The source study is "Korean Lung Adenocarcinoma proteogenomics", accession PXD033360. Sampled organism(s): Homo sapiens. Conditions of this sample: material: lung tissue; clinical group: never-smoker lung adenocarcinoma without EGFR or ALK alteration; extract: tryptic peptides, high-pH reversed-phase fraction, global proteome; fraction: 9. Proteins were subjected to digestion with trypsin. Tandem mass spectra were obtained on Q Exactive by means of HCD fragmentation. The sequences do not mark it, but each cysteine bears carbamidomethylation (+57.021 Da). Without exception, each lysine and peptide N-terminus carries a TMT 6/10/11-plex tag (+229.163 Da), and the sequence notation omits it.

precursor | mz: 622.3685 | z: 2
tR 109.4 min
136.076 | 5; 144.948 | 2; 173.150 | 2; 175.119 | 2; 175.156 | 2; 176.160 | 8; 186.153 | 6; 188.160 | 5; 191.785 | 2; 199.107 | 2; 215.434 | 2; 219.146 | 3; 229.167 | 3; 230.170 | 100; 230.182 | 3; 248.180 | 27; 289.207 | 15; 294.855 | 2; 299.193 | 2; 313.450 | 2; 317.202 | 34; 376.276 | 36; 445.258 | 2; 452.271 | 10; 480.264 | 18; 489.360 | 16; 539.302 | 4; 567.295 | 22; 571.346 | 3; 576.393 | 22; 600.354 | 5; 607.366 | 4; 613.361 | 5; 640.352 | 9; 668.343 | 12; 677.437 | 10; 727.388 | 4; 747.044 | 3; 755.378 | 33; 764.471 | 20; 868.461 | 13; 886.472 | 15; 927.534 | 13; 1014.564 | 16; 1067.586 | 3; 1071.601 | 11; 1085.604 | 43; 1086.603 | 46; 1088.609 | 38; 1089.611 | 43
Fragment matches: y1 (376.276), y2 (489.360), y3 (576.393), y4 (677.437), y5 (764.471), y6 (927.534), b1 (317.202), b2 (480.264), b3 (567.295), b4 (668.343), b5 (755.378), b6 (868.461), a1 (289.207), a2 (452.271), a3 (539.302), a4 (640.352), p-18^2 (613.361), Y immonium (136.076), whole tag (230.170)
Putative peptide: SYSTSLK
Certainty: 0.99
Chemical formula: C50[13C]8H96N10[15N]2O17
Calculated monoisotopic mass: 1242.7225 Da
Error: -0.1 ppm
Matched intensity: 56%
Protein: Immunoglobulin heavy variable 2-26 (IGHV2-26, A0A0B4J1V2)
Organism: Homo sapiens
Order not fixed by the main ion series: none